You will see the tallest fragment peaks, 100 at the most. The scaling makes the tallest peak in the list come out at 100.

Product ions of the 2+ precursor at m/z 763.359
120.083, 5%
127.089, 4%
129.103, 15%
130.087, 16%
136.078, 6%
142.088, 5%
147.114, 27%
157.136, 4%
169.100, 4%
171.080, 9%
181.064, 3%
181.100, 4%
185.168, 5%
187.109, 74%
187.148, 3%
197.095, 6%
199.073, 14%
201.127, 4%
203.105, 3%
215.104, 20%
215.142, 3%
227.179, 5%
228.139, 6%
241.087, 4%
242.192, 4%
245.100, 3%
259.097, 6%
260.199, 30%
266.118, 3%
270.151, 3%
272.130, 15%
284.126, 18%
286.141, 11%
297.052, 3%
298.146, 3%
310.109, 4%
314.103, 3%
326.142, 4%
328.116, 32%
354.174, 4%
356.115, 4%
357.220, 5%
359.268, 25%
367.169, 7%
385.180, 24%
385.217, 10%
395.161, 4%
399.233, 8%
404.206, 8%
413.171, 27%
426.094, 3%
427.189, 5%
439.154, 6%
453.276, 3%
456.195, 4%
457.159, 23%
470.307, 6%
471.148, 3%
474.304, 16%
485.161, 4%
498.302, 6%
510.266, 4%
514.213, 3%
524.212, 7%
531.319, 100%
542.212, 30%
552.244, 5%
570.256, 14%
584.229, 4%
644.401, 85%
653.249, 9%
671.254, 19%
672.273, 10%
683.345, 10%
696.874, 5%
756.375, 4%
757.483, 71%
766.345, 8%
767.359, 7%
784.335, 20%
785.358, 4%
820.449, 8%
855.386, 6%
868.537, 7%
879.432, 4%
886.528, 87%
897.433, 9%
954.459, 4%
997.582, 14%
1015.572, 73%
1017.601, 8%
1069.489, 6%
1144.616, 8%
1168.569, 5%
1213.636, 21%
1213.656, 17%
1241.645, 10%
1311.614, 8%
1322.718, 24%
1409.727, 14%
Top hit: DVS(ph)EEELLGDVLK, confident
PTMs: phosphorylation on S3 | Theoretical neutral mass: 1524.6960 Da | Explained intensity: 61% | Source protein: Eukaryotic translation initiation factor 3 subunit B (Eif3b, Q8JZQ9) | Location: 151-163 | Peptide ends: one end was not made by the enzyme | Residues whose order the peaks leave open: D1-V2, G9-D10
Fragment assignments: 531.319 = y5, 886.528 = y8, 644.401 = y6, 187.109 = a2, 1015.572 = y9, 757.483 = y7, 542.212 = b5-98, 260.199 = y2, 413.171 = b4-98, 147.114 = y1, 359.268 = y3, 1213.636 = y11-98, 215.104 = b2, 784.335 = b7-98, 671.254 = b6-98, 284.126 = b3-98, 130.087 = y1-17, 129.103 = y1-18, 286.141 = int. LGD, 897.433 = b8-98, 1311.614 = y11, 1144.616 = y10, 1069.489 = b10-98, 197.095 = b2-18, 227.179 = int. LL, 954.459 = b9-98, 426.094 = int. S(ph)EE, 297.052 = int. S(ph)E

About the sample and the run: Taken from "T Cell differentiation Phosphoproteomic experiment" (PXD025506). The sample comes from Mus musculus. The sample: strain: D10.G4.1 T cell line; material: CD4+ T cells; time: 10 min; medium: RPMI 1640 with 10% fetal bovine serum and IL-2; extract: Fe-NTA phosphopeptide enrichment of tryptic digest. The digest was prepared with trypsin. MS/MS acquired on Q Exactive HF.